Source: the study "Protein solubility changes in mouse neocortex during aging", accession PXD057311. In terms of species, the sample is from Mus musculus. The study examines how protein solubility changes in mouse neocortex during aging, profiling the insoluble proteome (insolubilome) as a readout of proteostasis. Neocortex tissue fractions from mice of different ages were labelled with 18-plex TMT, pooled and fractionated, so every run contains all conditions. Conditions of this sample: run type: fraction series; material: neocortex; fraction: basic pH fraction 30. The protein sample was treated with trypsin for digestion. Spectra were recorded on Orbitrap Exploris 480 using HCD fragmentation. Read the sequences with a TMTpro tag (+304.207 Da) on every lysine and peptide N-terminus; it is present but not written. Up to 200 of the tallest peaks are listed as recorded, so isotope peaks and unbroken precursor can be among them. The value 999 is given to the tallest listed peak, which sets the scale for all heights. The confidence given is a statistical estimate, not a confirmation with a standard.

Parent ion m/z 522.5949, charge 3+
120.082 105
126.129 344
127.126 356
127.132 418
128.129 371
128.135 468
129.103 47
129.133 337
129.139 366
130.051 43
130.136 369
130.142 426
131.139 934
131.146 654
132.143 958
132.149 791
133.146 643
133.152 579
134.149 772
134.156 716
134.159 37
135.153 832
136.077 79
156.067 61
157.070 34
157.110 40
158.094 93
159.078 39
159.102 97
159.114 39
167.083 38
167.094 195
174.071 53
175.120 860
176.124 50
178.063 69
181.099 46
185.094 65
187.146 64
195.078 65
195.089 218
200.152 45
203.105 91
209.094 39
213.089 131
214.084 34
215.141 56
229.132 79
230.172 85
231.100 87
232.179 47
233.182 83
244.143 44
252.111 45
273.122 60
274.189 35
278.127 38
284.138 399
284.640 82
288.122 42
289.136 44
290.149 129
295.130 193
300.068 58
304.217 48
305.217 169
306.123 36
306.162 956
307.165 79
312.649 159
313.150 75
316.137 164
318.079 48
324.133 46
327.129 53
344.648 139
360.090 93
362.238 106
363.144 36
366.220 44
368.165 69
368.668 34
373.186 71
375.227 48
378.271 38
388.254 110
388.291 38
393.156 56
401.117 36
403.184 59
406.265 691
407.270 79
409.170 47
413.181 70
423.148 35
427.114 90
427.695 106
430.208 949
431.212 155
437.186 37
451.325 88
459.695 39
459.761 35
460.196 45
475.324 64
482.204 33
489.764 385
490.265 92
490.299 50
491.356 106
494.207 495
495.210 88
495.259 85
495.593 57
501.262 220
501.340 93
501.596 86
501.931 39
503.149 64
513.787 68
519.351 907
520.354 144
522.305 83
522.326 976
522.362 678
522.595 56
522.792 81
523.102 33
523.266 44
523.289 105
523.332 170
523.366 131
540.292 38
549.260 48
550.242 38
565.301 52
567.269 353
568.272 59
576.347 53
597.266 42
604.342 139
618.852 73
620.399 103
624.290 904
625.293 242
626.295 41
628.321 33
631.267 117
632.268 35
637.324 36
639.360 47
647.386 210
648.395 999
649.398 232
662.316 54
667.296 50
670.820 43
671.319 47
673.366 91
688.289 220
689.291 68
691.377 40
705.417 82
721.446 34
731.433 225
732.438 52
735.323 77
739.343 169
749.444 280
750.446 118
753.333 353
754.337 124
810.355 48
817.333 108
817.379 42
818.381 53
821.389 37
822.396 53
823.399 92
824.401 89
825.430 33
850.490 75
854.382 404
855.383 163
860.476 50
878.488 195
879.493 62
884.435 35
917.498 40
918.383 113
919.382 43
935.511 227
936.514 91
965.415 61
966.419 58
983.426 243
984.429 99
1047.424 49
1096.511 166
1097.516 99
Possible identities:
- TLETEGHGM[Oxidation]DR | 99%
PTMs: oxidation on M9
Formula: C57[13C]7H105N17[15N]2O24S
Theoretical neutral mass: 1564.7476 Da
Precursor error: +9.7 ppm
Intensity explained: 71%
Cleavages seen: 10 of 10
Residues the ladder does not order: none
Annotated peaks: 126.129 = reporter ion | 127.126 = reporter ion | 127.132 = reporter ion | 128.129 = reporter ion | 128.135 = reporter ion | 129.133 = reporter ion | 129.139 = reporter ion | 130.136 = reporter ion | 130.142 = reporter ion | 131.139 = reporter ion | 131.146 = reporter ion | 132.143 = reporter ion | 132.149 = reporter ion | 133.146 = reporter ion | 133.152 = reporter ion | 134.149 = reporter ion | 134.156 = reporter ion | 134.159 = reporter ion | 135.153 = reporter ion | 157.110 = y1-H2O | 158.094 = y1-NH3 | 175.120 = y1 | 176.124 = y1 isotope | 252.111 = int(GHG) | 273.122 = y2-NH3 | 284.138 = y5-CH4SO 2+ | 284.640 = y5-CH4SO 2+ isotope | 288.122 = int(TEG) | 290.149 = y2 | 305.217 = intact tag | 306.123 = int(EGH-H2O) | 312.649 = y6-CH4SO 2+ | 313.150 = y6-CH4SO 2+ isotope | 316.137 = y5 2+ | 324.133 = int(EGH) | 344.648 = y6 2+ | 373.186 = y3-CH4SO | 378.271 = a1 | 406.265 = b1 | 407.270 = b1 isotope | 409.170 = y7 2+ | 427.695 = y8-CH4SO 2+ | 430.208 = y4-CH4SO | 431.212 = y4-CH4SO isotope | 437.186 = y3 | 459.695 = y8 2+ | 491.356 = a2 | 494.207 = y4 | 495.210 = y4 isotope | 501.262 = p-CH4SO 3+ | 501.340 = b2-H2O | 501.596 = p-CH4SO 3+ isotope | 501.931 = p-CH4SO 3+ 2nd isotope | 519.351 = b2 | 520.354 = b2 isotope | 522.595 = p 3+ | 565.301 = b8 2+ | 567.269 = y5-CH4SO | 568.272 = y5-CH4SO isotope | 620.399 = a3 | 624.290 = y6-CH4SO | 625.293 = y6-CH4SO isotope | 626.295 = y6-CH4SO 2nd isotope | 631.267 = y5 | 632.268 = y5 isotope | 648.395 = b3 | 649.398 = b3 isotope | 688.289 = y6 | 689.291 = y6 isotope | 721.446 = a4 | 731.433 = b4-H2O | 732.438 = b4-H2O isotope | 749.444 = b4 | 750.446 = b4 isotope | 753.333 = y7-CH4SO | 754.337 = y7-CH4SO isotope | 817.333 = y7 | 850.490 = a5 | 854.382 = y8-CH4SO | 855.383 = y8-CH4SO isotope | 860.476 = b5-H2O | 878.488 = b5 | 879.493 = b5 isotope | 917.498 = b6-H2O | 918.383 = y8 | 919.382 = y8 isotope | 935.511 = b6 | 936.514 = b6 isotope | 983.426 = y9-CH4SO | 984.429 = y9-CH4SO isotope | 1047.424 = y9 | 1096.511 = y10-CH4SO | 1097.516 = y10-CH4SO isotope